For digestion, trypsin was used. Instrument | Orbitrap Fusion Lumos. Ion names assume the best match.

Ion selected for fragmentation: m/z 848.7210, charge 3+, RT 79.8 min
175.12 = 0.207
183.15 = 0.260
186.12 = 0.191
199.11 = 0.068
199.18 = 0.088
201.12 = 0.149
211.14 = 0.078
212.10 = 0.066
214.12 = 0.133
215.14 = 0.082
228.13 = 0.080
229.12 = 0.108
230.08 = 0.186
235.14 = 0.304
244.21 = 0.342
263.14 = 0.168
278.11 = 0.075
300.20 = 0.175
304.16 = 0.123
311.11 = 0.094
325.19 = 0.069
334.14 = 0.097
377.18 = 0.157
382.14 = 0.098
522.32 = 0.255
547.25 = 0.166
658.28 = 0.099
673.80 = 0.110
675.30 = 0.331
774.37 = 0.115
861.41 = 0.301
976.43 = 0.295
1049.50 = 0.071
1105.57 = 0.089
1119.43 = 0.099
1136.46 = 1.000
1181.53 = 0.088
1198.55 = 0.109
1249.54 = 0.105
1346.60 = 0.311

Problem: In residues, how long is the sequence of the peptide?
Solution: A total of 21 residues.

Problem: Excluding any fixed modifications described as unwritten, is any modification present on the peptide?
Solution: Yes, it has carbamidomethylation on C13.

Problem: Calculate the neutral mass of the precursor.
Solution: Mass (neutral) 2543.141 Da, computed as (m/z − 1.00728) × 3.

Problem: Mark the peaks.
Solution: 175.12 y1 | 183.15 int. PI-CO | 211.14 int. PI | 212.10 int. NP | 228.13 int. LN | 235.14 a2 | 263.14 b2 | 278.11 int. YN | 304.16 y2 | 325.19 int. NPI | 334.14 int. FGE | 377.18 b3 | 547.25 y4 | 658.28 y5-NH3 | 673.80 y11²⁺ | 675.30 y5 | 774.37 y6 | 861.41 y7 | 976.43 y8 | 1119.43 y9-NH3 | 1136.46 y9 | 1181.53 b10-NH3 | 1198.55 b10 | 1249.54 y10 | 1346.60 y11

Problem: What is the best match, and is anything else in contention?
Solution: VYNFGEFLNNPIC[+57.0215]DSVQNEER
P(correct): 99%

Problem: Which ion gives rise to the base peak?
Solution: m/z 1136.46, ion y9, the last 9 residues (CDSVQNEER), charge 1+.